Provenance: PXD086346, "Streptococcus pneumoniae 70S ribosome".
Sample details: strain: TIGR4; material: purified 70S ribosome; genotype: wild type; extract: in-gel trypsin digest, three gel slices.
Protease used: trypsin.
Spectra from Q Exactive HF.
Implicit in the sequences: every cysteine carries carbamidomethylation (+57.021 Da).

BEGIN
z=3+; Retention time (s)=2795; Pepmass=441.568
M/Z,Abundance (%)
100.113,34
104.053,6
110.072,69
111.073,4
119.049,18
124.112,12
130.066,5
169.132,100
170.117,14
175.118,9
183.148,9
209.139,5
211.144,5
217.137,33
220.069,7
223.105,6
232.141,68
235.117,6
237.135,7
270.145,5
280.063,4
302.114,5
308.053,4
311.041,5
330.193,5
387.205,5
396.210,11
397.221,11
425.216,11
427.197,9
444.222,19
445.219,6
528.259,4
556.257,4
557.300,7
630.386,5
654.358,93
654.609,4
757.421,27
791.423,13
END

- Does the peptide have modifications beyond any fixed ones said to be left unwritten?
  No reportable modification.

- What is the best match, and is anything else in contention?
  1) LMSTVHPLPDGR	99%

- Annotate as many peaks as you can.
  175.118 -> y1; 232.141 -> y2; 444.222 -> y4; 557.300 -> y5; 654.358 -> y6; 791.423 -> y7; 396.210 -> y7(2+); 427.197 -> y4-17; 270.145 -> y5-18(2+); 387.205 -> y7-18(2+); 217.137 -> a2; 183.148 -> int. PL-28; 209.139 -> int. VH-28; 211.144 -> int. PL; 235.117 -> int. HP; 237.135 -> int. VH; 425.216 -> int. STVH; 104.053 -> M immonium; 110.072 -> H immonium

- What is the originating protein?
  P-type Ca(2+) transporter (SP_1551, A0A0H2UQU8), residues 447 to 458.

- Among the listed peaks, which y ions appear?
  y1, y2, y4, y5, y6 and y7.